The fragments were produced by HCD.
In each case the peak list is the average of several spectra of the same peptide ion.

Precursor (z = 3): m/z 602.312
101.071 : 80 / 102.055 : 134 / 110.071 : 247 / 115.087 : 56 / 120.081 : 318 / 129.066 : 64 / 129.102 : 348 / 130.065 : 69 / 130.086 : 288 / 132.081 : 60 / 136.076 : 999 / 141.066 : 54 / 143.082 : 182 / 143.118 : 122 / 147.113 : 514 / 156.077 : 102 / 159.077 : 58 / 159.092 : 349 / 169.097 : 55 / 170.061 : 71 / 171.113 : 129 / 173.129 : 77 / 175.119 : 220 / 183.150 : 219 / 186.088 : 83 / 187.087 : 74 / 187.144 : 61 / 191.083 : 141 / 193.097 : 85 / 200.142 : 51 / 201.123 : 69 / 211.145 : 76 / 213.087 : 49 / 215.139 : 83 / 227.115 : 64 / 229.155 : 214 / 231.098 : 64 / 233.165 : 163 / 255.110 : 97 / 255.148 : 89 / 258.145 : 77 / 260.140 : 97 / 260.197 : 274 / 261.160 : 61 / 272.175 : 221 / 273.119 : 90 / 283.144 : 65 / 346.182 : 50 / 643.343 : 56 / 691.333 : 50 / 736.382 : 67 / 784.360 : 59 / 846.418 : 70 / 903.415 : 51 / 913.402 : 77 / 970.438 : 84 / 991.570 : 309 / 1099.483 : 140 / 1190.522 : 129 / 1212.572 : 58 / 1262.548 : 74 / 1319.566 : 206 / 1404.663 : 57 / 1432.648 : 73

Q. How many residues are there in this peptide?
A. Its length is 15 residues.

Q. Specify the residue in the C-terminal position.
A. K = lysine.

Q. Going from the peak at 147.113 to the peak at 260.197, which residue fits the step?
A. Peak-to-peak difference 113.084; matches leucine or isoleucine (L/I), residue mass 113.084.

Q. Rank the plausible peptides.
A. LGYWQRPDATDEIIK, probability 0.99

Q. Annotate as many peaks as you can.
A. immonium Q (101.071), immonium E (102.055), y1-18 (129.102), y1-17 (130.086), immonium Y (136.076), a2 (143.118), y1 (147.113), immonium W (159.092), b2 (171.113), y3^2+ (187.144), y2 (260.197), y11^2+ (643.343), y12^2+ (736.382), y14^2+ (846.418), a12 (1404.663), b12 (1432.648)

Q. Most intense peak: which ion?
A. For m/z 136.076, the assignment is immonium Y: the immonium ion of tyrosine.

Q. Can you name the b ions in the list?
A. b2 and b12.